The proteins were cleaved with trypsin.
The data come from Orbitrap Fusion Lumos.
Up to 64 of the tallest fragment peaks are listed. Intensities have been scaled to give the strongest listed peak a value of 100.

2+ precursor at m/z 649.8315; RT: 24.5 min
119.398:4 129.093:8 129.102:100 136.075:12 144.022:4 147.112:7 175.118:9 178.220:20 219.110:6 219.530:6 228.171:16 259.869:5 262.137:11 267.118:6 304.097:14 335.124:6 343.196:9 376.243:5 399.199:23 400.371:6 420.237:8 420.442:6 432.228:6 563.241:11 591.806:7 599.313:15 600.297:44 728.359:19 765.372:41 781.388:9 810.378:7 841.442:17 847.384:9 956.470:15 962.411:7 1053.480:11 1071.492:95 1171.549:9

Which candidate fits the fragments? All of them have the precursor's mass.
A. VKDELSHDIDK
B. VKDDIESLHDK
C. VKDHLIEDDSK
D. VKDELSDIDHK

Answer B: VKDDIESLHDK. Looking at matched b and y ions, we get 7 for A, 11 for B, 6 for C and 7 for D.

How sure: 99%
Explained peaks: y1 at 147.112, y2 at 262.137, y3 at 399.199, y5 at 599.313, y6 at 728.359, y7 at 841.442, y8 at 956.470, y9 at 1071.492, y10 2+ at 600.297, b2 at 228.171, b3 at 343.196, y1-H2O at 129.102, y9-H2O at 1053.480